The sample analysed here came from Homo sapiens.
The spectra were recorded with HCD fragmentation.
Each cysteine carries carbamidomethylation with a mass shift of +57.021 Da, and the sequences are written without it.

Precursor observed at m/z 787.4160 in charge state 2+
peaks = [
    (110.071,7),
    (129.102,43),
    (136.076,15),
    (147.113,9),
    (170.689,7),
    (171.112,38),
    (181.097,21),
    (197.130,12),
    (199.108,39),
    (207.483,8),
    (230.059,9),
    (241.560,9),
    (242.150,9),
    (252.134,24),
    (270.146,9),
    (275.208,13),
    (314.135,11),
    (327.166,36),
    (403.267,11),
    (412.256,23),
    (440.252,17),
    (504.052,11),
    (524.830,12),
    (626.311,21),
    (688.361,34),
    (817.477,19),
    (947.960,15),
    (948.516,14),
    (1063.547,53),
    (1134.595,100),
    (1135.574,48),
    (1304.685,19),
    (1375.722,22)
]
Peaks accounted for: 147.11 [y1] | 275.21 [y2] | 403.27 [y3] | 817.48 [y7] | 948.52 [y8] | 1063.55 [y9] | 1134.60 [y10] | 1304.69 [y12] | 1375.72 [y13] | 688.36 [y13++] | 199.11 [b2] | 270.15 [b3] | 327.17 [b4] | 440.25 [b5] | 626.31 [b7] | 129.10 [y1-H2O] | 181.10 [b2-H2O] | 252.13 [b3-H2O] | 171.11 [a2] | 242.15 [a3] | 412.26 [a5]
Rank 1: PTAGLADMTAELQKK - 0.99
Formula: C67H116N18O23S; Share of listed intensity explained: 78%; Backbone bonds with an ion: 10 of 14; Protein: Signal-transducing adaptor protein 2 (STAP2, Q9UGK3); Neutral mass: 1572.817 Da